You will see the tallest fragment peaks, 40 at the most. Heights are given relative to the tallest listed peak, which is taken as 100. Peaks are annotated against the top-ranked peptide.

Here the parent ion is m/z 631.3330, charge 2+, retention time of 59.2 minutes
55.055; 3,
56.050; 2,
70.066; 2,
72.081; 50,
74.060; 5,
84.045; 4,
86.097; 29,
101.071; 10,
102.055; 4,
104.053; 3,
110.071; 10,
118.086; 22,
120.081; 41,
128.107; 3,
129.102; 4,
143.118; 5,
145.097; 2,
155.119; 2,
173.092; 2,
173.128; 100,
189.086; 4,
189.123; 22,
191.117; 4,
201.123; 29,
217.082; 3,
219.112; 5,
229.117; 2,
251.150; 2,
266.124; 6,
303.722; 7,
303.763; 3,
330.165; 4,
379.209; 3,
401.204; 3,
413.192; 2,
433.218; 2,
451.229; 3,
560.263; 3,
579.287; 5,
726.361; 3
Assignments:
  72.081 imm V
  74.060 a1
  84.045 imm E-H2O
  86.097 imm L/I
  101.071 imm Q
  102.055 imm E
  110.071 imm H
  118.086 y1
  120.081 imm F
  173.128 a2
  189.123 y2
  191.117 internal FA-CO
  201.123 b2
  219.112 internal FA
  229.117 internal VE
  251.150 internal IH
  266.124 internal HQ
  330.165 b3
  379.209 internal IHQ
  401.204 b4
  413.192 internal HQF
  451.229 internal EAIH
  560.263 internal HQFF
Interpretation: TVEAIHQFFAV
Confidence in the match: 99%
PTMs: none
Chemical formula: C60H88N14O16
Precursor mass error: +0.9 ppm
Backbone bonds with an ion: 5 of 10
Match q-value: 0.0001
Order not fixed by the main ion series: T1-V2, I5-F9

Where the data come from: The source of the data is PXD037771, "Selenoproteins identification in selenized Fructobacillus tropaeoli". Organism of origin: Fructobacillus tropaeoli. The enzyme used for digestion was trypsin. Tandem mass spectra were obtained on Q Exactive HF by means of HCD fragmentation.